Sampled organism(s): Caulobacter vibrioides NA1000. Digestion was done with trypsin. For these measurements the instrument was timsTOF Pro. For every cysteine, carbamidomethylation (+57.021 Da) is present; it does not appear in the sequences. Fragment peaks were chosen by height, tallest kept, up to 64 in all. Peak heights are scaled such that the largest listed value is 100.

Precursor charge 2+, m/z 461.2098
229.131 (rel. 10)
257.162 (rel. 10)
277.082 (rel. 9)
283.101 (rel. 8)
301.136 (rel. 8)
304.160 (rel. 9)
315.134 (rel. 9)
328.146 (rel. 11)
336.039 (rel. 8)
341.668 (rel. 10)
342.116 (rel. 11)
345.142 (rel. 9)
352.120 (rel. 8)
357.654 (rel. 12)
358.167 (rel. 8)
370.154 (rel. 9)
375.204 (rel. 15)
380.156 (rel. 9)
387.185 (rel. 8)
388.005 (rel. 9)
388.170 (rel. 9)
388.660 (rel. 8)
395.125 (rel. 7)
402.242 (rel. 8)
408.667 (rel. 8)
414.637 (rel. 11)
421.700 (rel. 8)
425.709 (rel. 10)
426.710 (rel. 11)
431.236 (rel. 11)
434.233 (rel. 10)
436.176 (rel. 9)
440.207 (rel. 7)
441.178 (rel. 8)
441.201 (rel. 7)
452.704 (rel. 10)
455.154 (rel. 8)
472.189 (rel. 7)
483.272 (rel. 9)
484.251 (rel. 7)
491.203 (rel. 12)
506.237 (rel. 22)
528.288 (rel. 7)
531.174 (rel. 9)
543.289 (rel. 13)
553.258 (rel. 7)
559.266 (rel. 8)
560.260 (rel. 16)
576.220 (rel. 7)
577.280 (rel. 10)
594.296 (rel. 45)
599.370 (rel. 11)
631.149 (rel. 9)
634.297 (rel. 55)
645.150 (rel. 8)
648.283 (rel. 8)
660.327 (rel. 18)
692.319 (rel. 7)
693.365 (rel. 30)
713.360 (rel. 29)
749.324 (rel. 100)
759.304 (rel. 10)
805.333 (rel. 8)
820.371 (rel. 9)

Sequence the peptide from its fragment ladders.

Since the precursor at m/z 461.2098 has charge 2+, its neutral mass is 920.405 Da.

The y series goes from the C-terminus, and its starting value is water plus a proton (19.018):
y2 304.160: +285.142 = possibly E + R, or V + W (order not shown)
y3 375.204: +71.044 = A
y4 506.237: +131.033 = M
y5 577.280: +71.043 = A
y6 634.297: +57.017 = G
y7 749.324: +115.027 = D
y8 820.371: +71.047 = A
From the final y ion to the whole peptide (MH+): 101.04 = T

These steps get as far as TADGAMA[285.142 Da], leaving the gaps open.

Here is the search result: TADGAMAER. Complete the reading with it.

285.142 Da is ER, whose residues add up to 285.144.
The peptide's calculated mass is 920.402 Da.

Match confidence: near certain
Marked peaks: 304.16: y2 | 345.14: b4 | 358.17: y3-NH3 | 375.20: y3 | 506.24: y4 | 559.27: y5-H2O | 560.26: y5-NH3 | 577.28: y5 | 634.30: y6 | 749.32: y7 | 820.37: y8